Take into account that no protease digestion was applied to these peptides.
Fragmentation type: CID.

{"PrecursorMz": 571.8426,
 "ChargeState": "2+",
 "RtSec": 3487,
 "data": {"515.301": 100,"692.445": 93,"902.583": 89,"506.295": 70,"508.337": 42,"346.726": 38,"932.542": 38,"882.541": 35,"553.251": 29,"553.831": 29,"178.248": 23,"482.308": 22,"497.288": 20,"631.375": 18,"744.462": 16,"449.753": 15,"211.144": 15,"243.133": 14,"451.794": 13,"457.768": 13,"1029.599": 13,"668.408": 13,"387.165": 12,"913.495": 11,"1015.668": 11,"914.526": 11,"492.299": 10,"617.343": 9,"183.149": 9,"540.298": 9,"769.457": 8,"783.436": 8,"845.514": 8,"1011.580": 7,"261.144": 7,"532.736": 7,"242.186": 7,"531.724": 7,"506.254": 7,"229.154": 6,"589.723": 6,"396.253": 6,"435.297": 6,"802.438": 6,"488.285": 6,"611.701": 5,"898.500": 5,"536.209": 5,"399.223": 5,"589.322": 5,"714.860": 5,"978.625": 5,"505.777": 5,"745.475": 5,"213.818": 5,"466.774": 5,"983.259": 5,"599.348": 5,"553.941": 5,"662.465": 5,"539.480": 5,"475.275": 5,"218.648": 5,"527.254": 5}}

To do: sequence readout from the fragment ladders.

From precursor m/z 571.8426 and charge 2+, the neutral mass comes to 1141.671 Da.

y-ion series, C-terminus onward, starting at 19.018 (water plus a proton):
y2 261.144: +242.126 = tentatively E + L/I, or K + N, order unknown
y4 475.275: +214.131 = tentatively L/I + T, order unknown
y5 631.375: +156.100 = R
y6 744.462: +113.087 = L/I
y7 845.514: +101.052 = T
y8 932.542: +87.028 = S
y9 1029.599: +97.057 = P
Step from the last y ion to MH+: 113.08 = L/I

b ladder, read from the N-terminal end, beginning with a proton (1.007):
b2 211.144: +210.137 = tentatively L/I + P, order unknown
b4 399.223: +188.079 = tentatively G + M, or S + T, order unknown
b6 668.408: +269.185 = tentatively L/I + R, order unknown
b7 769.457: +101.049 = T
b8 882.541: +113.084 = L/I
b9 1011.580: +129.039 = E
Remainder from the last b ion to MH+ minus water: 113.09 = L/I

LPSTLRTLEL is the matched peptide, and its calculated mass is 1141.671 Da. Telling L from I takes more than these masses.

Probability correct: 99%
Interpreted peaks: 183.149 (a(2)), 211.144 (b(2)), 243.133 (y(2)-H2O), 261.144 (y(2)), 399.223 (b(4)), 457.768 (y(8)-H2O²⁺), 466.774 (y(8)²⁺), 475.275 (y(4)), 497.288 (b(9)-H2O²⁺), 506.295 (b(9)²⁺), 515.301 (y(9)²⁺), 631.375 (y(5)), 668.408 (b(6)), 744.462 (y(6)), 769.457 (b(7)), 845.514 (y(7)), 882.541 (b(8)), 914.526 (y(8)-H2O), 932.542 (y(8)), 1011.580 (b(9)), 1029.599 (y(9))